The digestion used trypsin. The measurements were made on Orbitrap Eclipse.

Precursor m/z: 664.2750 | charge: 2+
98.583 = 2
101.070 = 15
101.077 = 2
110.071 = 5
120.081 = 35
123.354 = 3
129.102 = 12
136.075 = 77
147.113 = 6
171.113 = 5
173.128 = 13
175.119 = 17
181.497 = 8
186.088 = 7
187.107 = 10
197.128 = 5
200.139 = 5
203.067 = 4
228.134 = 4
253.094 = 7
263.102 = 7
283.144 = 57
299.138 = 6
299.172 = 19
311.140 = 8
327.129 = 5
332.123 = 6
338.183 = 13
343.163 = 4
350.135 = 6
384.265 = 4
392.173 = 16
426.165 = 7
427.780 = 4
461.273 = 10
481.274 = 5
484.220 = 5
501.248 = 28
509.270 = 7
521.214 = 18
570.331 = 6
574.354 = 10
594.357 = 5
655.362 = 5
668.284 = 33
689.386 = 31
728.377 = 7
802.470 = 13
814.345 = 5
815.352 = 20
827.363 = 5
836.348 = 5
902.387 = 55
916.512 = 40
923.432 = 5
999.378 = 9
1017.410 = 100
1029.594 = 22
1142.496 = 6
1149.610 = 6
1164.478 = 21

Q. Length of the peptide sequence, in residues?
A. Residue count: 10.

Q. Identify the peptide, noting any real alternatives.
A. YFDSFFEGC[+57.0215]R (confident)

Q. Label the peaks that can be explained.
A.
175.119: y1
392.173: y3
521.214: y4
668.284: y5
815.352: y6
902.387: y7
1017.410: y8
1164.478: y9
311.140: b2
426.165: b3
283.144: a2
203.067: int DS
263.102: int FD
332.123: int FDS-H2O
350.135: int FDS
120.081: Imm-F
136.075: Imm-Y